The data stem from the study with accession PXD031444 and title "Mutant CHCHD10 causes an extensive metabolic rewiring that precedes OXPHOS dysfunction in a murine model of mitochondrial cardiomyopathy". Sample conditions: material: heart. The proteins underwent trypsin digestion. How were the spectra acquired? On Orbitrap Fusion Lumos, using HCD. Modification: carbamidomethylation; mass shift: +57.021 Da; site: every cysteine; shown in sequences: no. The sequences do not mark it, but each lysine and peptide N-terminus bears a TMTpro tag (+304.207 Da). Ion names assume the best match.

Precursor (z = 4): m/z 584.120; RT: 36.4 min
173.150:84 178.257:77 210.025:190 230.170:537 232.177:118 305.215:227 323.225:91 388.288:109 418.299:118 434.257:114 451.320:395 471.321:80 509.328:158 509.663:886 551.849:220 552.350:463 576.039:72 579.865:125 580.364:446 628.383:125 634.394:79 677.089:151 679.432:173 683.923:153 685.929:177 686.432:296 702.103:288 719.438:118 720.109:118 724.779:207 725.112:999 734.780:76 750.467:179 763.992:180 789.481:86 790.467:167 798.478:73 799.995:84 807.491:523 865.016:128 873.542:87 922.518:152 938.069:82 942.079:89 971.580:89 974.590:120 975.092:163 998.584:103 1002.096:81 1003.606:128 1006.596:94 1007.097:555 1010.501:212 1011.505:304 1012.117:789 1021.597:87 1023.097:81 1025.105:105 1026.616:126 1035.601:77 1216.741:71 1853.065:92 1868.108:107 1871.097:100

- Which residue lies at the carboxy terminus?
  Lysine, K.

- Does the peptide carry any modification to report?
  Nope.

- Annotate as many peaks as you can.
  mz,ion
509.663,b_5+++
807.491,y_4
552.350,b_6+++
580.364,y_2
451.320,y_1
305.215,tag ion
763.992,b_5++
679.432,y_3
790.467,y_4-NH3
922.518,y_5
579.865,precursor-NH3++++
628.383,b_8+++
434.257,b_1
942.079,b_8++
789.481,y_4-H2O
471.321,b_4+++
1035.601,y_6

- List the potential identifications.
  EKKLDQVEK, almost certain, 99%

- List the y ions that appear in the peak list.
  y1, y2, y3, y4, y5 and y6.

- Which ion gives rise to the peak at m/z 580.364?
  The peak at m/z 580.364 comes from y_2, that is, the last 2 residues (EK), charge 1+.

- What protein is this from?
  ATP synthase peripheral stalk subunit OSCP, mitochondrial (Atp5po, Q9DB20), residues 52 to 60.